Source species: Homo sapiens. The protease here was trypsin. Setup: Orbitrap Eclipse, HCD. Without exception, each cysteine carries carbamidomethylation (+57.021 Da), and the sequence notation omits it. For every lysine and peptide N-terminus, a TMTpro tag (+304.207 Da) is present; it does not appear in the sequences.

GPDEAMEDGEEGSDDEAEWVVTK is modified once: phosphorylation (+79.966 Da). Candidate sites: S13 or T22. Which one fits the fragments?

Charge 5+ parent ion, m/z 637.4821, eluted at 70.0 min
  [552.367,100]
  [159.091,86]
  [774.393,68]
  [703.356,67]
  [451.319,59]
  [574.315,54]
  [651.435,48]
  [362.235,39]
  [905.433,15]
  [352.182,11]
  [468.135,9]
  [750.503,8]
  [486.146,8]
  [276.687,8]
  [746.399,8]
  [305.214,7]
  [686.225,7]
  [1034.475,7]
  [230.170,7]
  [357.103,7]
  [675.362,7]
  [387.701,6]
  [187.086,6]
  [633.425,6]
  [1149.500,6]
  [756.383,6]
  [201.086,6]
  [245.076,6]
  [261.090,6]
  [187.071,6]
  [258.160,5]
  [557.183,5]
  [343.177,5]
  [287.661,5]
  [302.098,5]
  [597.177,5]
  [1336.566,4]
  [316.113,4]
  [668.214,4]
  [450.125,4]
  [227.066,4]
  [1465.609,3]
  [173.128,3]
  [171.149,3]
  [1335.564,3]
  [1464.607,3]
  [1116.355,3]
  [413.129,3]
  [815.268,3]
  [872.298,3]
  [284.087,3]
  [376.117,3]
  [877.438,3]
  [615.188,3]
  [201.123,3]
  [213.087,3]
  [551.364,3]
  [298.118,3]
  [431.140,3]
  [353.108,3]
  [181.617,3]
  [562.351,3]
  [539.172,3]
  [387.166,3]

S13 is the site: GPDEAMEDGEEGS(+79.97)DDEAEWVVTK. Fits S13, not T22: y(2) at 552.367, y(3) at 651.435 and y(4) at 750.503.

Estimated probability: 99%
Fragment assignments:
| m/z | ion |
|---|---|
| 552.367 | y(2) |
| 159.091 | Imm-W |
| 774.393 | b(5) |
| 703.356 | b(4) |
| 451.319 | y(1) |
| 574.315 | b(3) |
| 651.435 | y(3) |
| 362.235 | b(1) |
| 905.433 | b(6) |
| 750.503 | y(4) |
| 276.687 | y(2)^2+ |
| 746.399 | a(5) |
| 305.214 | tag ion |
| 1034.475 | b(7) |
| 675.362 | a(4) |
| 633.425 | y(3)-H2O |
| 1149.500 | b(8) |
| 756.383 | b(5)-H2O |
| 201.086 | int. EA |
| 245.076 | int. DE |
| 261.090 | int. ME |
| 187.071 | int. GE |
| 302.098 | int. EDG |
| 1336.566 | b(10) isotope |
| 316.113 | int. DEA |
| 227.066 | int. DE-H2O |
| 1465.609 | b(11) isotope |
| 173.128 | int. VT-CO |
| 1335.564 | b(10) |
| 1464.607 | b(11) |
| 284.087 | int. EDG-H2O |
| 376.117 | int. MED |
| 877.438 | a(6) |
| 201.123 | int. VT |
| 213.087 | int. PD |
| 431.140 | int. EDGE |
| 387.166 | int. AEW |